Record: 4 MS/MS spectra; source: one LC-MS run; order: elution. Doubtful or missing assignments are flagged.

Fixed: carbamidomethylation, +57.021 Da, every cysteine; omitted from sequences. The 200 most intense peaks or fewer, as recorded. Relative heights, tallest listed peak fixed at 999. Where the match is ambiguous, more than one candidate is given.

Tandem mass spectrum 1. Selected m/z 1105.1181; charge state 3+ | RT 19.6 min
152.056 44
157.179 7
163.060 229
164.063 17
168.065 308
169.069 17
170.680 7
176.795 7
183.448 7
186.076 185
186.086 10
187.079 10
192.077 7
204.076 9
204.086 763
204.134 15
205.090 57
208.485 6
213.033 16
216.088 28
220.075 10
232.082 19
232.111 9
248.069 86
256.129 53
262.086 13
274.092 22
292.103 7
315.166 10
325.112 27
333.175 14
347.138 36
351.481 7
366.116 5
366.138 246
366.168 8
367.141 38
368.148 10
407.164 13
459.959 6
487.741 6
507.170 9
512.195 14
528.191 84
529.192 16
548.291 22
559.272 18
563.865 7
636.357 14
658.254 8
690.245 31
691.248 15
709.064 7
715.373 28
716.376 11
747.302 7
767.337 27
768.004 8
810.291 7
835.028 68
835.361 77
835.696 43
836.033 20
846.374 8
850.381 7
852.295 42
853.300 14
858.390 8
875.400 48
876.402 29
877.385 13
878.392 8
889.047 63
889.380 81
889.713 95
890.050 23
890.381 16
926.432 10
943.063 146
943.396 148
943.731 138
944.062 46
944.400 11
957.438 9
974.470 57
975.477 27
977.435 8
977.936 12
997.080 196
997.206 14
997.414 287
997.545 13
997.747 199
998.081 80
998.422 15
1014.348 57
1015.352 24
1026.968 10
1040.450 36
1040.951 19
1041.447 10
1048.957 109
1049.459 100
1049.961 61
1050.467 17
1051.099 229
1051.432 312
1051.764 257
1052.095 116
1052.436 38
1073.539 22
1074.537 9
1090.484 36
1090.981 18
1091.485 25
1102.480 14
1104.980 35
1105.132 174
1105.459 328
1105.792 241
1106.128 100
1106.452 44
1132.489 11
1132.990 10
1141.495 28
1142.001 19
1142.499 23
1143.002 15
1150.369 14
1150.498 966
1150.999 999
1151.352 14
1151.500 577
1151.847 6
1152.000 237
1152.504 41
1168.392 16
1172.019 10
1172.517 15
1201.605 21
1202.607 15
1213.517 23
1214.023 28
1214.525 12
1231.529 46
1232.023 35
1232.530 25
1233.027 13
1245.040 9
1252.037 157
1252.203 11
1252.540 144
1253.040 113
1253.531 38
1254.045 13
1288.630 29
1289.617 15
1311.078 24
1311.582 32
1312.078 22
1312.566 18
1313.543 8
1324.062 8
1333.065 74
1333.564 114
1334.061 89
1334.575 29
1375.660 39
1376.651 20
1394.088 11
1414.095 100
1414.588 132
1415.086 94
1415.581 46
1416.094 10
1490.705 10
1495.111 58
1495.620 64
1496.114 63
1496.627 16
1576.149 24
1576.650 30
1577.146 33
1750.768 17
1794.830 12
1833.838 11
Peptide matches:
1. SCVCTNSSQVVCRPEEGK carrying about 1216 Da of N-glycan of unsettled composition (confidence 0.90)
Fragment ions: 168.07 HexNAc-2H2O oxonium; 169.07 HexNAc-2H2O oxonium 13C; 186.08 HexNAc-H2O oxonium; 187.08 HexNAc-H2O oxonium 13C; 204.09 HexNAc oxonium; 204.13 y2; 205.09 HexNAc oxonium 13C; 220.08 a2; 248.07 b2; 262.09 internal CT; 315.17 y3-H2O; 333.18 y3; 347.14 b3; 366.14 HexHexNAc oxonium; 367.14 HexHexNAc oxonium 13C; 368.15 HexHexNAc oxonium 13C2; 528.19 Hex2HexNAc oxonium; 529.19 Hex2HexNAc oxonium 13C; 559.27 y5; 715.37 y6; 716.38 y6 13C; 767.34 Y1³⁺; 835.03 Y2³⁺; 835.36 Y2³⁺ 13C; 835.70 Y2³⁺ 13C2; 836.03 Y2³⁺ 13C3; 875.40 y7; 876.40 y7 13C; 889.05 Y3³⁺; 889.38 Y3³⁺ 13C; 889.71 Y3³⁺ 13C2; 890.05 Y3³⁺ 13C3; 943.06 Y4³⁺; 943.40 Y4³⁺ 13C; 943.73 Y4³⁺ 13C2; 944.06 Y4³⁺ 13C3; 974.47 y8; 975.48 y8 13C; 997.08 Y5³⁺; 997.41 Y5³⁺ 13C; 997.75 Y5³⁺ 13C2; 998.08 Y5³⁺ 13C3; 1048.96 Y0²⁺; 1049.46 Y0²⁺ 13C; 1049.96 Y0²⁺ 13C2; 1050.47 Y0²⁺ 13C3; 1073.54 y9; 1074.54 y9 13C; 1150.50 Y1²⁺; 1151.00 Y1²⁺ 13C; 1151.50 Y1²⁺ 13C2; 1152.00 Y1²⁺ 13C3; 1201.61 y10; 1202.61 y10 13C; 1252.04 Y2²⁺; 1252.54 Y2²⁺ 13C; 1253.04 Y2²⁺ 13C2; 1288.63 y11; 1333.07 Y3²⁺; 1333.56 Y3²⁺ 13C; 1334.06 Y3²⁺ 13C2; 1375.66 y12; 1414.10 Y4²⁺; 1414.59 Y4²⁺ 13C; 1415.09 Y4²⁺ 13C2; 1415.58 Y4²⁺ 13C3; 1495.11 Y5²⁺; 1495.62 Y5²⁺ 13C; 1496.11 Y5²⁺ 13C2; 1496.63 Y5²⁺ 13C3; 1750.77 y15

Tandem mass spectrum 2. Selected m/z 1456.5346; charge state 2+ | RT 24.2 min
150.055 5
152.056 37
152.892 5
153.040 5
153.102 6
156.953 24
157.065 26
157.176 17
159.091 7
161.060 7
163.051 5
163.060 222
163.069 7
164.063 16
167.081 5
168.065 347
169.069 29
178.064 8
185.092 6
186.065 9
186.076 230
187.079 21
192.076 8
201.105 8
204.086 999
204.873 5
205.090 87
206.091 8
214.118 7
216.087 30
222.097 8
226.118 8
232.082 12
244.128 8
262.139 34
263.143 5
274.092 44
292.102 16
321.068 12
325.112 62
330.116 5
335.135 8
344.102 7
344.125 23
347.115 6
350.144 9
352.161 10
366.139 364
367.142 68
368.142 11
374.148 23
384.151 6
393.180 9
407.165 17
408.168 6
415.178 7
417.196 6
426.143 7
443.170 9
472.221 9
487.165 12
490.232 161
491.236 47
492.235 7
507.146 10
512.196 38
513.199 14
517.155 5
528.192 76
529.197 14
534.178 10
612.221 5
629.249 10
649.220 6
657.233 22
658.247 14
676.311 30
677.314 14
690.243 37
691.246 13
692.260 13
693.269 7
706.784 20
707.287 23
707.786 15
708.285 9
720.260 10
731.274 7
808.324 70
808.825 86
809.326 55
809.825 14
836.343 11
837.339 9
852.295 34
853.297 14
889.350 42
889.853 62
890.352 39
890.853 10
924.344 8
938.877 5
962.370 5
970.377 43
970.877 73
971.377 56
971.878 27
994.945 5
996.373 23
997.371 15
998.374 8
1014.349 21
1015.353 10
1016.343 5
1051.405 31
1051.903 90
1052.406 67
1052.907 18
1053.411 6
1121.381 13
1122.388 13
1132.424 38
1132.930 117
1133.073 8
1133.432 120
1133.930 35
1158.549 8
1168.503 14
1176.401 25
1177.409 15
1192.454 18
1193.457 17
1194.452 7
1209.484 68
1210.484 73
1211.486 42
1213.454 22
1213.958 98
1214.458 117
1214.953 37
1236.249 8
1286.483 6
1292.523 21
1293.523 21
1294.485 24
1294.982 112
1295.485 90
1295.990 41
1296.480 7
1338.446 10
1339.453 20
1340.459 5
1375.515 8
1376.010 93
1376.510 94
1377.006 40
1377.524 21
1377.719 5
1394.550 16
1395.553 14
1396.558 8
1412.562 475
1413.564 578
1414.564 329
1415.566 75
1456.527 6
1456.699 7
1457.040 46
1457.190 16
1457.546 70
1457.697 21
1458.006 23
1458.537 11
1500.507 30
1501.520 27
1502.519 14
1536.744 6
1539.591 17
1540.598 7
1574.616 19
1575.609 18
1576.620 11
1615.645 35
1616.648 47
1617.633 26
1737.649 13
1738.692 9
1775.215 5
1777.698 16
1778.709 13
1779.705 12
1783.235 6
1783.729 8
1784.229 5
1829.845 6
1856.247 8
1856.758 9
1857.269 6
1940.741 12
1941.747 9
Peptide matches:
1. VNCCWPMDK, glycosylated (about 1703 Da of glycan, composition uncertain) (confidence 0.90)
Fragment ions: 168.07 HexNAc-2H2O oxonium; 169.07 HexNAc-2H2O oxonium 13C; 186.08 HexNAc-H2O oxonium; 187.08 HexNAc-H2O oxonium 13C; 204.09 HexNAc oxonium; 205.09 HexNAc oxonium 13C; 206.09 HexNAc oxonium 13C2; 244.13 y2-H2O; 262.14 y2; 263.14 y2 13C; 321.07 internal CC; 344.13 internal PMD; 347.12 internal CW; 366.14 HexHexNAc oxonium; 367.14 HexHexNAc oxonium 13C; 368.14 HexHexNAc oxonium 13C2; 374.15 b3; 415.18 internal WPM; 472.22 y4-H2O; 490.23 y4; 491.24 y4 13C; 492.24 y4 13C2; 507.15 internal CCW; 528.19 Hex2HexNAc oxonium; 529.20 Hex2HexNAc oxonium 13C; 676.31 y5; 677.31 y5 13C; 692.26 a5; 693.27 a5 13C; 706.78 Y1²⁺; 707.29 Y1²⁺ 13C; 707.79 Y1²⁺ 13C2; 708.29 Y1²⁺ 13C3; 720.26 b5; 808.32 Y2²⁺; 808.83 Y2²⁺ 13C; 809.33 Y2²⁺ 13C2; 809.83 Y2²⁺ 13C3; 836.34 y6; 837.34 y6 13C; 889.35 Y3²⁺; 889.85 Y3²⁺ 13C; 890.35 Y3²⁺ 13C2; 890.85 Y3²⁺ 13C3; 970.38 Y4²⁺; 970.88 Y4²⁺ 13C; 971.38 Y4²⁺ 13C2; 971.88 Y4²⁺ 13C3; 996.37 y7; 997.37 y7 13C; 998.37 y7 13C2; 1051.41 Y5²⁺; 1209.48 Y0; 1210.48 Y0 13C; 1211.49 Y0 13C2; 1412.56 Y1; 1413.56 Y1 13C; 1414.56 Y1 13C2; 1415.57 Y1 13C3; 1456.53 p²⁺; 1615.65 Y2; 1616.65 Y2 13C; 1777.70 Y3; 1778.71 Y3 13C; 1779.71 Y3 13C2

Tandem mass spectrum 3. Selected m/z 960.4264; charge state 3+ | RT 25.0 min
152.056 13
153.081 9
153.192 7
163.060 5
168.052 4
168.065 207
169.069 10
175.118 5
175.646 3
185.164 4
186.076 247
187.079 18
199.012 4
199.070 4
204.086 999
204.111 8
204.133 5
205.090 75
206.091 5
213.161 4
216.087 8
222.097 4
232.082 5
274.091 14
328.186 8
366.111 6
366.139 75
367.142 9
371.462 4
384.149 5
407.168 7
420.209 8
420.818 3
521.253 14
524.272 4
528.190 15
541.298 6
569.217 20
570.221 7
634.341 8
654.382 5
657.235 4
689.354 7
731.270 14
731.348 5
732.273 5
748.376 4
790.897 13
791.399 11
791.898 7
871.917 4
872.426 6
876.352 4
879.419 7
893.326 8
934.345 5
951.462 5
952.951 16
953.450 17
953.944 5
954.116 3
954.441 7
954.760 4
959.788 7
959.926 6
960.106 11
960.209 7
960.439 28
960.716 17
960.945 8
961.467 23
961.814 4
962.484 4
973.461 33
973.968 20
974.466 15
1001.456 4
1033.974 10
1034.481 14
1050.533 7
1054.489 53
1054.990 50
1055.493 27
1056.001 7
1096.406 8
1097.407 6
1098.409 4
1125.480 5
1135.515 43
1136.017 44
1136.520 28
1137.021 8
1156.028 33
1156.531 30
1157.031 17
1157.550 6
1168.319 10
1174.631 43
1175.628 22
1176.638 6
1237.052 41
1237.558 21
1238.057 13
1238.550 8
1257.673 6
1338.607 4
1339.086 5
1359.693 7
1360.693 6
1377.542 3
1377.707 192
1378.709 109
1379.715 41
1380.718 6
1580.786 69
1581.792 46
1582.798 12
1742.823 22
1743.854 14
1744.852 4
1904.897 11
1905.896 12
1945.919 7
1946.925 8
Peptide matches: no confident match

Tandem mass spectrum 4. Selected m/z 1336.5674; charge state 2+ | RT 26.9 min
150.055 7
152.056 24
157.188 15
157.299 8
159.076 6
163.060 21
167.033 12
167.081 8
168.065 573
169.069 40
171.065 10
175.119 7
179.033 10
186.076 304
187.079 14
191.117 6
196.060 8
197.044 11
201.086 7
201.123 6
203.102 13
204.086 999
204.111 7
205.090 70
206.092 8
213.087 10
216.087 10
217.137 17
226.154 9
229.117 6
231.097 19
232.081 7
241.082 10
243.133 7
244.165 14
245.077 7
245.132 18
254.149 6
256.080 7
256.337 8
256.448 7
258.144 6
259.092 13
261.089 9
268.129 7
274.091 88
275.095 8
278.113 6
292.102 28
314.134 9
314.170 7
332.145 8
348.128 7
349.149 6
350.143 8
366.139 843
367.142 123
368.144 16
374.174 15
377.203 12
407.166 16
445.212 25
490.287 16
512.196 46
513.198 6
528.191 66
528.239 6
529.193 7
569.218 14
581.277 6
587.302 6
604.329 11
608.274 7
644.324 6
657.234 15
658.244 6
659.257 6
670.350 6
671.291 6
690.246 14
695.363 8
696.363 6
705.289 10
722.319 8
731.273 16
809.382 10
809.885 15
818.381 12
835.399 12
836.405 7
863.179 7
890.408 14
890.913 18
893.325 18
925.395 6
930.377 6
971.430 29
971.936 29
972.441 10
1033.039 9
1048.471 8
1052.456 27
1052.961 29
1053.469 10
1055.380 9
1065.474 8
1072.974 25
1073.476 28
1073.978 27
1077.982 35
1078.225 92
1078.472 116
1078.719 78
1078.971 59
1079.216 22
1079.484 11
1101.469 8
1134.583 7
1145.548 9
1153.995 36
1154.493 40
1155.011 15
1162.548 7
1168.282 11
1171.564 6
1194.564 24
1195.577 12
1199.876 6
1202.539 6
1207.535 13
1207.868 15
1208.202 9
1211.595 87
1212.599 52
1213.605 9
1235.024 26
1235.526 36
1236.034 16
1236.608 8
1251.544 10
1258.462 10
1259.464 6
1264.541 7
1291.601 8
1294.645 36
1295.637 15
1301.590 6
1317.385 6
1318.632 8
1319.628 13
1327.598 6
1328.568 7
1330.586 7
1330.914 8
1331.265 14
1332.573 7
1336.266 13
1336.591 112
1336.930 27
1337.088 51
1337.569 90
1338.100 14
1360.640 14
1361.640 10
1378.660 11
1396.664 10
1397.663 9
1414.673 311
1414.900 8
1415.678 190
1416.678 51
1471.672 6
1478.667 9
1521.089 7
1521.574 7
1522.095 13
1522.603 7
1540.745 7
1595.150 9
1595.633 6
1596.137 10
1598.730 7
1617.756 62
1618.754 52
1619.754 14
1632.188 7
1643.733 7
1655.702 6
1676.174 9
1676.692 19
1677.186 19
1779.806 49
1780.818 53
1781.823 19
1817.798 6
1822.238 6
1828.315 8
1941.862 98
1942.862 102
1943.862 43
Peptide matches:
1. MLEAYNLTEK, glycosylated (about 1461 Da of glycan, composition uncertain) (confidence 0.90)
Fragment ions: 168.07 HexNAc-2H2O oxonium; 169.07 HexNAc-2H2O oxonium 13C; 186.08 HexNAc-H2O oxonium; 187.08 HexNAc-H2O oxonium 13C; 201.09 internal EA; 203.10 internal TE-CO; 204.09 HexNAc oxonium; 205.09 HexNAc oxonium 13C; 206.09 HexNAc oxonium 13C2; 213.09 internal TE-H2O; 217.14 a2; 231.10 internal TE; 243.13 internal LE; 245.13 b2; 258.14 y2-H2O; 278.11 internal YN; 314.17 internal LEA; 349.15 internal AYN; 366.14 HexHexNAc oxonium; 367.14 HexHexNAc oxonium 13C; 368.14 HexHexNAc oxonium 13C2; 374.17 b3; 377.20 y3; 445.21 b4; 490.29 y4; 528.19 Hex2HexNAc oxonium; 529.19 Hex2HexNAc oxonium 13C; 604.33 y5; 818.38 b7-NH3; 835.40 b7; 836.41 b7 13C; 890.41 Y3²⁺; 890.91 Y3²⁺ 13C; 971.43 Y4²⁺; 971.94 Y4²⁺ 13C; 972.44 Y4²⁺ 13C2; 1052.46 Y5²⁺; 1052.96 Y5²⁺ 13C; 1053.47 Y5²⁺ 13C2; 1211.60 Y0; 1212.60 Y0 13C; 1213.61 Y0 13C2; 1414.67 Y1; 1415.68 Y1 13C; 1416.68 Y1 13C2; 1617.76 Y2; 1618.75 Y2 13C; 1619.75 Y2 13C2; 1779.81 Y3; 1780.82 Y3 13C; 1781.82 Y3 13C2; 1941.86 Y4; 1942.86 Y4 13C; 1943.86 Y4 13C2

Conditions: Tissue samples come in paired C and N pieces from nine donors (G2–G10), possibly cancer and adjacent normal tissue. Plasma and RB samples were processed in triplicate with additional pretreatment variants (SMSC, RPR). Proteolysis: trypsin. The fragmentation method was HCD.